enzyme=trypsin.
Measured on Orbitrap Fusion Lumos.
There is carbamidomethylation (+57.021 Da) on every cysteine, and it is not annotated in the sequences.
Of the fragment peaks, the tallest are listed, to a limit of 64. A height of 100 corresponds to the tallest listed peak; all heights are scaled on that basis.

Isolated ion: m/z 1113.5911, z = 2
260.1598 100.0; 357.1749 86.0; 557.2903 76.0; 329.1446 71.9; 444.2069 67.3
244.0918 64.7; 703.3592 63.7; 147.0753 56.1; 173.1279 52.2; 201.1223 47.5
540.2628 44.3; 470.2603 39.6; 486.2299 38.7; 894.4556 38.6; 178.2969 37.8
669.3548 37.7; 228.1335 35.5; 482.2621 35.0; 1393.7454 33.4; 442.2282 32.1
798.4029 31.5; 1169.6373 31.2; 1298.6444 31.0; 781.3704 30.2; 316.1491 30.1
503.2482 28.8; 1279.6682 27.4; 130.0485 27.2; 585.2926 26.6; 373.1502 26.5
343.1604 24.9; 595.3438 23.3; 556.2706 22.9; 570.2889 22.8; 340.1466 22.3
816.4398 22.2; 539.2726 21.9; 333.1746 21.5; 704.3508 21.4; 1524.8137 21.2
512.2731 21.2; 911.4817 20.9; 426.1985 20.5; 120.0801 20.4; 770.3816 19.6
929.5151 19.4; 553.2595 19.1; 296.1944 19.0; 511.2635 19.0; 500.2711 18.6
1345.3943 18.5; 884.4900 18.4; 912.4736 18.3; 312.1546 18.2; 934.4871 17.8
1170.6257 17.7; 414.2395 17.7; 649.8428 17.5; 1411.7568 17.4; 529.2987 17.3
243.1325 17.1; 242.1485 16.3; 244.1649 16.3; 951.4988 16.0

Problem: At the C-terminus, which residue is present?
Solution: Glutamine, Q.

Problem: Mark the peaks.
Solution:
147.0753	y1
260.1598	y2
503.2482	y4
703.3592	y6
816.4398	y7
329.1446	b3
442.2282	b4
556.2706	b5
669.3548	b6
798.4029	b7
911.4817	b8
130.0485	y1-NH3
242.1485	y2-H2O
243.1325	y2-NH3
1411.7568	y13-NH3
781.3704	b7-NH3
894.4556	b8-NH3
316.1491	internal-SLD
343.1604	internal-NDI
357.1749	internal-NLE
444.2069	internal-SLDQ
470.2603	internal-INLE

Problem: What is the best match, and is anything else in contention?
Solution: VNDINLEIGDLTLISLDQLQ (0.99)

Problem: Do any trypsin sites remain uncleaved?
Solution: No missed cleavages.